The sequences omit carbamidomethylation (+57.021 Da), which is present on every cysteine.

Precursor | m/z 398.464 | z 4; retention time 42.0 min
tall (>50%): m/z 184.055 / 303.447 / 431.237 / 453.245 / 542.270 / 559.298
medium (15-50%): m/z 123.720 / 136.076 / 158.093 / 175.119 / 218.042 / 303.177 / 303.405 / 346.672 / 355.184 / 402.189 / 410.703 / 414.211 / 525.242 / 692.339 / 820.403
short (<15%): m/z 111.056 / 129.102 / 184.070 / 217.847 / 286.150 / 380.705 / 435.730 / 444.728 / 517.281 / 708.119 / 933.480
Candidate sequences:
1. KRYEDQLVQQQR: 99%
PTMs: none | Formula: C67H111N23O22 | Calculated monoisotopic mass: 1589.8274 Da | Taxon: Drosophila virilis | Measured neutral mass: 1589.827 Da
Explained peaks: immonium Y (136.08), y1-NH3 (158.09), y1 (175.12), y2-NH3 (286.15), y2 (303.18), b5++ (346.67), b6-NH3++ (402.19), b6++ (410.70), y3-NH3 (414.21), y3 (431.24), y4-NH3 (542.27), y4 (559.30), b5 (692.34), b6 (820.40), b7 (933.48)

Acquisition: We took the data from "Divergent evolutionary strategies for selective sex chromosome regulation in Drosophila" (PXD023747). Sample species: Drosophila virilis. Sample conditions: treatment: FLAG pull-down of MSL2vir-FLAG; extract: anti-FLAG affinity purification, on-bead tryptic digest. Protease: trypsin. Instrument and fragmentation method: Q Exactive HF, HCD.